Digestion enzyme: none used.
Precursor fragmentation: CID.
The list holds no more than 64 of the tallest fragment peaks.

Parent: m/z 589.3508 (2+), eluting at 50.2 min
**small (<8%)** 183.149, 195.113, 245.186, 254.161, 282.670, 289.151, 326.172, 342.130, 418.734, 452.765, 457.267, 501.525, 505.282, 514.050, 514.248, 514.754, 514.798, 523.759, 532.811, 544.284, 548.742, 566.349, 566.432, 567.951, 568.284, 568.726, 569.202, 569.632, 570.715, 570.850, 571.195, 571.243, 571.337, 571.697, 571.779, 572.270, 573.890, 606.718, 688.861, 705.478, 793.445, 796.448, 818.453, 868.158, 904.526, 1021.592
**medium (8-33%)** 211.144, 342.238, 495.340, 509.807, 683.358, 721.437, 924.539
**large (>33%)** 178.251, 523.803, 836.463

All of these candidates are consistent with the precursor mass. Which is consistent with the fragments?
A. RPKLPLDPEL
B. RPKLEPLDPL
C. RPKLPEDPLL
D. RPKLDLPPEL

C, i.e. RPKLPEDPLL. b and y ions that find a matching peak: 8 for A, 9 for B, 13 for C and 7 for D.

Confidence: 99%
Peaks accounted for: 836.463 b7+, 523.803 b9++, 342.238 y3+, 495.340 b4+, 924.539 y8+, 683.358 y6+, 211.144 int. LP, 721.437 b6+, 254.161 b2+, 818.453 b7-H2O+, 183.149 int. LP-CO, 514.798 b9-H2O++, 457.267 y4+, 342.130 int. PED, 418.734 b7++, 245.186 y2+, 1021.592 y9+, 796.448 y7+, 326.172 int. DPL